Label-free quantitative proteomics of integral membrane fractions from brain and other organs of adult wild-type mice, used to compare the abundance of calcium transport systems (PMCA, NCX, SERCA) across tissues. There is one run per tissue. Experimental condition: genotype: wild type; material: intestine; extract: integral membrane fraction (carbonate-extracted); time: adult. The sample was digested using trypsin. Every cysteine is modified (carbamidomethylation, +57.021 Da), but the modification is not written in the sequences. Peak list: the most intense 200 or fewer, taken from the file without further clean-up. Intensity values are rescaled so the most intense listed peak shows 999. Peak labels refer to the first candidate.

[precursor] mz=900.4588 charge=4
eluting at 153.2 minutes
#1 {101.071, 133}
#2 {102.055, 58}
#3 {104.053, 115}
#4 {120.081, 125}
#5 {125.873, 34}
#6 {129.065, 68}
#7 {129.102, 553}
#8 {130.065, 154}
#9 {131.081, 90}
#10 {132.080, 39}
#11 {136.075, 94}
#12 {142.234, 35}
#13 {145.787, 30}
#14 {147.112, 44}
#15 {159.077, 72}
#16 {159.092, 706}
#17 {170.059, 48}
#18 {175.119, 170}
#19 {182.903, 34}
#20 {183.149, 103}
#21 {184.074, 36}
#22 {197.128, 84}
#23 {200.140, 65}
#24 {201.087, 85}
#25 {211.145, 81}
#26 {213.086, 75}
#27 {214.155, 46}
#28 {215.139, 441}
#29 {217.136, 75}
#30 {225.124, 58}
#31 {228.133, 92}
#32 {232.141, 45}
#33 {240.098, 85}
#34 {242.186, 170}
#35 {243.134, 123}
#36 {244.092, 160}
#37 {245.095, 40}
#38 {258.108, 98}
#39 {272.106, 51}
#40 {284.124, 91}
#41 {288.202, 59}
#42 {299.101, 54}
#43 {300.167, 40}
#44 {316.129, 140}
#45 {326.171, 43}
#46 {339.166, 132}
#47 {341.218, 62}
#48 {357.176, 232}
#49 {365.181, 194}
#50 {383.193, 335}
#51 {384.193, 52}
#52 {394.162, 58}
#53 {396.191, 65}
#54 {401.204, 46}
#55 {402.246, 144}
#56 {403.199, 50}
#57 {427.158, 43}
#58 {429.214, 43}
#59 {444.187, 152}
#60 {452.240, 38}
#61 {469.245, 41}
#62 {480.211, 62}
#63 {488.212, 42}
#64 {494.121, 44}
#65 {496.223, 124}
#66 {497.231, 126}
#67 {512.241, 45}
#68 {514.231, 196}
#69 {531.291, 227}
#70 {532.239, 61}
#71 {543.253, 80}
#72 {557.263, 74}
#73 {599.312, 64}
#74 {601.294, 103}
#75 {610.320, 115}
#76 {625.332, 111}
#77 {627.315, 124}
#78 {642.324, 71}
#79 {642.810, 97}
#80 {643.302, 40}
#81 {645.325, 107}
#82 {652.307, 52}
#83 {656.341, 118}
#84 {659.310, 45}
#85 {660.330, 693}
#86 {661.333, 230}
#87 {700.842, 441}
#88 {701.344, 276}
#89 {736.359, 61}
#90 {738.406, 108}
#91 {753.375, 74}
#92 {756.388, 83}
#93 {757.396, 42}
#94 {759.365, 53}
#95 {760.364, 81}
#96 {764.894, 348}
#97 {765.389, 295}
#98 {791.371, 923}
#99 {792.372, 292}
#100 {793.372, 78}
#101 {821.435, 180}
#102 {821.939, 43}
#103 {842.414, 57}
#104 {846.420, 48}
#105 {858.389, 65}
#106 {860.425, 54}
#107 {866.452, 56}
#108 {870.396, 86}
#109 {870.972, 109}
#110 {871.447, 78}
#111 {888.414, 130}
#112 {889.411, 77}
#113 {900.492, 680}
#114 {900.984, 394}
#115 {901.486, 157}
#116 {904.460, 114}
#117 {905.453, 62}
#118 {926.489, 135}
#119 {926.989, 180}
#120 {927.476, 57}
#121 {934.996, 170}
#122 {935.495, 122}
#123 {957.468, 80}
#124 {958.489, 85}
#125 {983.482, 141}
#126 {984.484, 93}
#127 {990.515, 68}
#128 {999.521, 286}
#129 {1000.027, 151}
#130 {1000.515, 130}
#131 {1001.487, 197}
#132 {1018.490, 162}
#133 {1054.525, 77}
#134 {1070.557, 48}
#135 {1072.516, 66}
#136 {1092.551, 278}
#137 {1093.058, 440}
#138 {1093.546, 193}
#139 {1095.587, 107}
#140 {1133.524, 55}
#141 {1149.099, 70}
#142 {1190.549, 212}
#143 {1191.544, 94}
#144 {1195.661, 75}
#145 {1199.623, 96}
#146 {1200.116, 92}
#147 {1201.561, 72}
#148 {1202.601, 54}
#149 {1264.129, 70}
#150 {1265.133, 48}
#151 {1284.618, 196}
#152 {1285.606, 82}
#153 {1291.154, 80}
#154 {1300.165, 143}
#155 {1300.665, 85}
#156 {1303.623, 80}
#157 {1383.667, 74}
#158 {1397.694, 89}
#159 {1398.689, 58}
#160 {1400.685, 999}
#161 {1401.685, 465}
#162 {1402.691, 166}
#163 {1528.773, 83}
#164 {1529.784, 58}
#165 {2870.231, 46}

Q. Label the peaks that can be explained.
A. [(175.119, "y(1)"), (288.202, "y(2)"), (402.246, "y(3)"), (531.291, "y(4)"), (660.330, "y(5)"), (791.371, "y(6)"), (396.191, "y(6)++"), (904.460, "y(7)"), (1018.490, "y(8)"), (1133.524, "y(9)"), (1190.549, "y(10)"), (1303.623, "y(11)"), (652.307, "y(11)++"), (1400.685, "y(12)"), (700.842, "y(12)++"), (1528.773, "y(13)"), (764.894, "y(13)++"), (821.435, "y(14)++"), (870.972, "y(15)++"), (934.996, "y(16)++"), (999.521, "y(17)++"), (1092.551, "y(18)++"), (1149.099, "y(19)++"), (1199.623, "y(20)++"), (1264.129, "y(21)++"), (243.134, "b(2)"), (401.204, "b(4)"), (532.239, "b(5)"), (645.325, "b(6)"), (760.364, "b(7)"), (888.414, "b(8)"), (1001.487, "b(9)"), (1072.516, "b(10)"), (1201.561, "b(11)"), (1291.154, "b(23)++"), (642.324, "y(5)-H2O"), (643.302, "y(5)-NH3"), (1383.667, "y(12)-NH3"), (756.388, "y(13)-NH3++"), (926.489, "y(16)-NH3++"), (990.515, "y(17)-H2O++"), (225.124, "b(2)-H2O"), (383.193, "b(4)-H2O"), (514.231, "b(5)-H2O"), (627.315, "b(6)-H2O"), (870.396, "b(8)-H2O"), (983.482, "b(9)-H2O"), (1054.525, "b(10)-H2O"), (1284.618, "b(12)-H2O"), (1397.694, "b(13)-H2O"), (102.055, "a(1)"), (215.139, "a(2)"), (131.081, "int. GT-CO"), (159.077, "int. GT"), (183.149, "int. PL-CO"), (200.140, "int. QV-CO"), (201.087, "int. AE"), (211.145, "int. PL"), (228.133, "int. QV"), (240.098, "int. EQ-H2O"), (242.186, "int. LK"), (244.092, "int. DQ"), (258.108, "int. EQ"), (316.129, "int. WE"), (341.218, "int. QVL"), (357.176, "int. IDQ"), (403.199, "int. IGTM"), (429.214, "int. LWE"), (444.187, "int. WEQ"), (488.212, "int. MIDQ"), (497.231, "int. PLGDN"), (543.253, "int. WEQV"), (610.320, "int. PLGDNL"), (101.071, "immonium Q"), (104.053, "immonium M"), (159.092, "immonium W"), (245.095, "int. DQ isotope"), (384.193, "b(4)-H2O isotope"), (661.333, "y(5) isotope"), (701.344, "y(12)++ isotope"), (765.389, "y(13)++ isotope"), (792.372, "y(6) isotope"), (793.372, "y(6) 2nd isotope"), (821.939, "y(14)++ isotope"), (889.411, "b(8) isotope"), (926.989, "y(16)-NH3++ isotope"), (935.495, "y(16)++ isotope"), (984.484, "b(9)-H2O isotope"), (1000.027, "y(17)++ isotope"), (1093.058, "y(18)++ isotope"), (1191.544, "y(10) isotope"), (1200.116, "y(20)++ isotope"), (1398.689, "b(13)-H2O isotope"), (1401.685, "y(12) isotope"), (1402.691, "y(12) 2nd isotope"), (1529.784, "y(13) isotope")]

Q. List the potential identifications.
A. EIGTMIDQIAETLWEQVLKPLGDNLMEENIR
Match confidence: 99%

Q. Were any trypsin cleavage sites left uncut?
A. Missed cleavages: none.